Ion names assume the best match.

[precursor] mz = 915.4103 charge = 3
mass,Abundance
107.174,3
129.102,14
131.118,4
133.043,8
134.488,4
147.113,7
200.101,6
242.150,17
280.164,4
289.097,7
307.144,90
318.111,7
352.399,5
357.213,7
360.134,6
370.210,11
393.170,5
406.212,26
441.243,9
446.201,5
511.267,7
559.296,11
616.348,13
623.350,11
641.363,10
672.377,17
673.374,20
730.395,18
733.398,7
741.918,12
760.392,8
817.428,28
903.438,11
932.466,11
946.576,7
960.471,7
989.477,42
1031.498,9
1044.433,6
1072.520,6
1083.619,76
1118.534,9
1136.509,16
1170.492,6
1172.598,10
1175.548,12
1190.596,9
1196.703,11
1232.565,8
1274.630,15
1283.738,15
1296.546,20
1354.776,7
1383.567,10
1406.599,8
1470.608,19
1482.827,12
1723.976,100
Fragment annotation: y1 +K 147.113; y2 +C[+57.0215] 307.144; y3 +V 406.212; y5 +PL 616.348; y6 +G 673.374; y7 +G 730.395; y8 +S 817.428; y9 +D 932.466; y10 +G 989.477; y11 +M[+15.9949] 1136.509; y12 +C[+57.0215] 1296.546; y13 +S 1383.567; y14 +S 1470.608; b3 +IKD 357.213; b5 +AM 559.296; b6 +I 672.377; b8 +C[+57.0215]A 903.438; b9 +G 960.471; b10 +A 1031.498; b11 +S 1118.534; b12 +G 1175.548; b13 +V 1274.630; y1-18 129.102; y11-64 1072.520; y14-64 1406.599; int(C[+57.0215]AG) 289.097; int(DAM) 318.111; int(C[+57.0215]AGA) 360.134; imm C(cam) 133.043
Peptide call: IKDAMIC[+57.0215]AGASGVSSC[+57.0215]M[+15.9949]GDSGGPLVC[+57.0215]K
Certainty: 99%
Next best: nothing close
PTMs: carbamidomethylation on C7, carbamidomethylation on C16, oxidation on M17 and carbamidomethylation on C26
Formula: C109H186N32O40S5
Monoisotopic mass: 2743.2108 Da
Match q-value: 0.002
Stretches of unproven order: I1-D3, A4-M5, C7-A8, P23-L24

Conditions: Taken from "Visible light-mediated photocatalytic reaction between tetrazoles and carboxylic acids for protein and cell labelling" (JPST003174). Protease for the digest: trypsin. The data were collected using HCD fragmentation.